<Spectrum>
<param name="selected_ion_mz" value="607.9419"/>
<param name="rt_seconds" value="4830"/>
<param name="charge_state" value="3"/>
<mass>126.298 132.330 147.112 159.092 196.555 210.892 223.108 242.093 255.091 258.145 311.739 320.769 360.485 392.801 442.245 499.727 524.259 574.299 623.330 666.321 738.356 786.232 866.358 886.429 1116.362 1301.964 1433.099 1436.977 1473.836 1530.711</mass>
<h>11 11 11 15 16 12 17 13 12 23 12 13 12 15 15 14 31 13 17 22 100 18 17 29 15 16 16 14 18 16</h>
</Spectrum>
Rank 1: RFGYVDFASEEDMQK [high]
Calculated mass: 1820.8039 Da; Error: -0.0 ppm; Share of listed intensity explained: 35%; Bonds covered: 5 of 14; Source protein: Nucleolin (ncl, A0A671Z3U5); Residues: 309-323; Order not fixed by the main ion series: R1-Y4, F7-A8, S9-Q14
Assigned peaks: y1 147.112, y2-NH3 258.145, b4 524.259, b5 623.330, b6 738.356, y7 866.358

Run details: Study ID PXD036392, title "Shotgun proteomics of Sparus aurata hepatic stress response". Material from Sparus aurata was analysed. Recorded for this sample: material: liver; trial: overcrowding; time: 54 days. Digestion of the proteins employed trypsin. MS instrument: Q Exactive.